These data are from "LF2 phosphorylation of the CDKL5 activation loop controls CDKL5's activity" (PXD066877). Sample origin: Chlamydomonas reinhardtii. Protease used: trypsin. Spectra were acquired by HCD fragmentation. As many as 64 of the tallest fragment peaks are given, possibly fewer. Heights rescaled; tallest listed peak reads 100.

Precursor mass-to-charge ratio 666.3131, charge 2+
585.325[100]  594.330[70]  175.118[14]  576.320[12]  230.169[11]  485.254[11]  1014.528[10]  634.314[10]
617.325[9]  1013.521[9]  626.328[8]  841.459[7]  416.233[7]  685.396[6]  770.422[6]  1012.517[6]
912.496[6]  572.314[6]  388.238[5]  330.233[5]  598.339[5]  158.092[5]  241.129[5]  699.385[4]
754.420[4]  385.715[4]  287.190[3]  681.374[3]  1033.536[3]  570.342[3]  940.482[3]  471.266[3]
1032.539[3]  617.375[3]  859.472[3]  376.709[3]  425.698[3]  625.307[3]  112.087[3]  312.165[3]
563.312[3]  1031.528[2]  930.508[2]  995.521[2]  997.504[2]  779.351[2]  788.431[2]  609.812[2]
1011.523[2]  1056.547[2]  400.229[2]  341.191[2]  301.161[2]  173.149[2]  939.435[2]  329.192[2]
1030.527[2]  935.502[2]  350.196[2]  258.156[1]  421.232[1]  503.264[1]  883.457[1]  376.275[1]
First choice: [TMT6plex]-GES[Phospho]ITAAAM[Oxidation]R, 75%; else [TMT6plex]-GESIT[Phospho]AAAM[Oxidation]R, 25%
Protein match: Guanylate cyclase domain-containing protein (CHLRE_14g624450v5, A0A2K3CYA8)
Protein positions: 1467-1476
Interpreted peaks under the best match: 112.087: Imm-R-NH3 | 158.092: y1-NH3 | 175.118: y1 | 230.169: cleaved tag | 258.156: y2-CH4SO | 287.190: b1 | 329.192: y3-CH4SO | 388.238: a2 | 400.229: y4-CH4SO | 416.233: b2 | 471.266: y5-CH4SO | 485.254: b3-H3PO4 | 572.314: y6-CH4SO | 598.339: b4-H3PO4 | 617.325: prec-H3PO4++ | 634.314: prec-CH4SO++ | 685.396: y7-CH4SO | 699.385: b5-H3PO4 | 770.422: b6-H3PO4 | 779.351: b5-H2O | 841.459: b7-H3PO4 | 912.496: b8-H3PO4 | 939.435: b7